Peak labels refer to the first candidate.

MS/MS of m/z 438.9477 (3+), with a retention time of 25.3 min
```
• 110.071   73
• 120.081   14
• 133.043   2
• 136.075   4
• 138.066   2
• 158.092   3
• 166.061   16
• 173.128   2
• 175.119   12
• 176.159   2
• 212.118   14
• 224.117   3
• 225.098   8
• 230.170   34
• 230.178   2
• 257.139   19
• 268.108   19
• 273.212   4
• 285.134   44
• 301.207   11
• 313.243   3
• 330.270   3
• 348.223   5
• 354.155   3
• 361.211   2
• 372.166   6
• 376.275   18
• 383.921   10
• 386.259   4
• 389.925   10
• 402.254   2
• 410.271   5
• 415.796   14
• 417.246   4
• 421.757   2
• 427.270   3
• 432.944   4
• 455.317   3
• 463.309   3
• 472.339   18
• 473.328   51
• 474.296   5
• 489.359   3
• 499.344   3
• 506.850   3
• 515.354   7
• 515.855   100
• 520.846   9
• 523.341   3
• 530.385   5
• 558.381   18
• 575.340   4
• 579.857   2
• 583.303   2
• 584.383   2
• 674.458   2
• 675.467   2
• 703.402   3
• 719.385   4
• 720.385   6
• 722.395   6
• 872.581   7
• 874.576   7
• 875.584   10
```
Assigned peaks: 376.275 y1 +K(tmt), 473.328 y2 +P, 415.796 y3++ +K(tmt), 472.339 y4++ +L, 515.855 y5++ +S, 584.383 y6++ +H, 389.925 y6+++, 285.134 b2 +FH, 372.166 b3 +S, 421.757 b5++ +LK(tmt), 455.317 y2-H2O, 506.850 y5-H2O++, 354.155 b3-H2O, 257.139 a2, 432.944 p-H2O+++, 225.098 int. HS, 558.381 int. SLK(tmt), 110.071 imm(H), 120.081 imm(F), 230.170 tag ion
Leading candidate: FHSLK(tmt)PK(tmt)
Certainty: 99%
Other possibilities: nothing close
Chemical formula: C57[13C]8H105N13[15N]2O13; Theoretical neutral mass: 1313.8225 Da; Precursor neutral mass: 1313.821 Da; Residues the ladder does not order: none

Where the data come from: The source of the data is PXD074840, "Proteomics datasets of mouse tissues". Biological source: Mus musculus. Cleaved with trypsin. For these measurements the instrument was Orbitrap Exploris 240 and fragmentation was done by HCD.